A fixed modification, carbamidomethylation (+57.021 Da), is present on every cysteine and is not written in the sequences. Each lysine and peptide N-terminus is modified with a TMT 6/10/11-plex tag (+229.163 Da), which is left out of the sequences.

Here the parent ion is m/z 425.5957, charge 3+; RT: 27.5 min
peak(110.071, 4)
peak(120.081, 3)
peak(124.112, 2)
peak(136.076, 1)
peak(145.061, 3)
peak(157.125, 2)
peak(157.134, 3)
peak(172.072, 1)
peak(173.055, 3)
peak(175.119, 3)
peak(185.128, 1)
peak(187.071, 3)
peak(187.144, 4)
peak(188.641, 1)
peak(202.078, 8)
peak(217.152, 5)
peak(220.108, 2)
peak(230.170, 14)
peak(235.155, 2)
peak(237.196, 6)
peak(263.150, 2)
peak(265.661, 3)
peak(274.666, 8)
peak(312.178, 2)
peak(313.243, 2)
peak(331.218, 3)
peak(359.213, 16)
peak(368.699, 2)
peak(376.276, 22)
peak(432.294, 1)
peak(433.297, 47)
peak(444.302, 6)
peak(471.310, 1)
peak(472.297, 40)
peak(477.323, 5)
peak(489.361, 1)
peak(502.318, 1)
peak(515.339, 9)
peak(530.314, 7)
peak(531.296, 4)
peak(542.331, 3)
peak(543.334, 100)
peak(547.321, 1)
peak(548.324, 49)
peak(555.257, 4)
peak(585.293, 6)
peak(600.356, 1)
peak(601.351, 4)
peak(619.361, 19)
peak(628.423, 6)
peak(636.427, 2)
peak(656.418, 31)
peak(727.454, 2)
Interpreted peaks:
m/z 376.28: y1
m/z 188.64: y1 2+
m/z 433.30: y2
m/z 217.15: y2 2+
m/z 548.32: y3
m/z 274.67: y3 2+
m/z 619.36: y4
m/z 359.21: b1
m/z 472.30: b2
m/z 543.33: b3
m/z 656.42: b4
m/z 727.45: b5
m/z 530.31: y3-H2O
m/z 531.30: y3-NH3
m/z 601.35: y4-H2O
m/z 331.22: a1
m/z 444.30: a2
m/z 515.34: a3
m/z 628.42: a4
m/z 145.06: internal-N(deam)G-CO
m/z 157.13: internal-LA-CO
m/z 173.06: internal-N(deam)G
m/z 185.13: internal-LA
m/z 187.07: internal-AN(deam)
m/z 230.17: cleaved tag
Interpretation: ELALAN(deam)GK (prob. 70%) or EIALAN(deam)GK (prob. 30%)

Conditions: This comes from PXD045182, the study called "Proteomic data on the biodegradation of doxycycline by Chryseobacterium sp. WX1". Material from Chryseobacterium sp. P567 was analysed. The sample: strain: WX1; material: cells; time: 24 h; medium: doxycycline degradation medium. The peptides come from proteins digested with trypsin. Mass spectrometer Orbitrap Exploris 480, fragmentation HCD.